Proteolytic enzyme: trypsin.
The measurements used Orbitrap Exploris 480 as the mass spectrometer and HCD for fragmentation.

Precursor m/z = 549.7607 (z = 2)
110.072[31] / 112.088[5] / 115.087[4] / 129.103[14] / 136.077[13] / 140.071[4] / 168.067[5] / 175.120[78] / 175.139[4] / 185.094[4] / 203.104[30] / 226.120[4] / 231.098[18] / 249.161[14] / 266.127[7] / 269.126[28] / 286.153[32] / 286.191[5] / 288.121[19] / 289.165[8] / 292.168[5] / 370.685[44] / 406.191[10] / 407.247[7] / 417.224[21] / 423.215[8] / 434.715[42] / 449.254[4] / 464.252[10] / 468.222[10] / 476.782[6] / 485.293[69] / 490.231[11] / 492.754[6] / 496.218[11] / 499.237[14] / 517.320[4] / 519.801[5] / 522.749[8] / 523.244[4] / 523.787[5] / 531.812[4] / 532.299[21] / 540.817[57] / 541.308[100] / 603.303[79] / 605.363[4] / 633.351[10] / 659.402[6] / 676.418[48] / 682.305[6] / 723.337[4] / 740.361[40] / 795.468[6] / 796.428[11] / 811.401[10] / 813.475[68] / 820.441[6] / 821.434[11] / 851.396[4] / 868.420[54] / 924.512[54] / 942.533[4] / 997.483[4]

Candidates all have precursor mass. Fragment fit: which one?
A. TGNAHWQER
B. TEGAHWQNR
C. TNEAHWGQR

Answer B: TEGAHWQNR. Looking at matched b and y ions, we get 2 for A, 14 for B and 2 for C.

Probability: 99%
Fragment ions: 110.072 Imm-H; 112.088 Imm-R-NH3; 175.120 y1; 203.104 a2; 231.098 b2; 266.127 GAH internal; 288.121 b3; 289.165 y2; 370.685 y5 2+; 417.224 y3; 434.715 y7 2+; 468.222 a5; 490.231 y8-H2O 2+; 496.218 b5; 499.237 y8 2+; 523.244 AHWQ internal; 603.303 y4; 682.305 b6; 723.337 y5-NH3; 740.361 y5; 811.401 y6; 851.396 y7-NH3; 868.420 y7
Another precursor seems to contribute: ERHPIYKR, 2+, precursor 549.82. Ions: 286.153 b2; 423.215 b3; 633.351 b5; 676.418 y5; 813.475 y6; 924.512 b7